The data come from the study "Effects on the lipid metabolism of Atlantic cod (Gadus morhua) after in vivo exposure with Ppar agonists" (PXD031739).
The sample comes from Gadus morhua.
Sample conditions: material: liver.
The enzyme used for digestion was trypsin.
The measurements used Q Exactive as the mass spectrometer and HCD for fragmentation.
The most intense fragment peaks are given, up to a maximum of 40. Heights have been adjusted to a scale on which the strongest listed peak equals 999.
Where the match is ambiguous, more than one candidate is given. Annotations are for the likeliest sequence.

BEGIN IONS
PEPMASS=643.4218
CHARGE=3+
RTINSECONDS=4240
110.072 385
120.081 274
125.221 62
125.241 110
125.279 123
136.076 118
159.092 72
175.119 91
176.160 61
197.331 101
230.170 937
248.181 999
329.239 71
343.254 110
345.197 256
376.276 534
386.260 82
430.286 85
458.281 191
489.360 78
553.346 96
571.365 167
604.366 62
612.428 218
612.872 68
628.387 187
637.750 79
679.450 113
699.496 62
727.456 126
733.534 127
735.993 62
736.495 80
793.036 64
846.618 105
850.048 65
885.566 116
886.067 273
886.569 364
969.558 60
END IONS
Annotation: y1 = 376.276 | y2 = 733.534 | y3 = 846.618 | y8++ = 679.450 | y9++ = 735.993 | b1 = 345.197 | b2 = 458.281 | b3 = 571.365 | b4 = 628.387 | b5 = 727.456 | b7 = 969.558 | a2 = 430.286 | prec-NH3+++ = 637.750 | intact tag = 230.170 | y9++ isotope = 736.495
Top candidate: [+229.1629]-DLIGVQNLLK[+229.1629]K[+229.1629]
Conf.: 0.99
Molecular formula: C80[13C]12H161N18[15N]3O22 | Error: -0.2 ppm | Matched intensity: 43% | Backbone bonds with an ion: 9 of 10 | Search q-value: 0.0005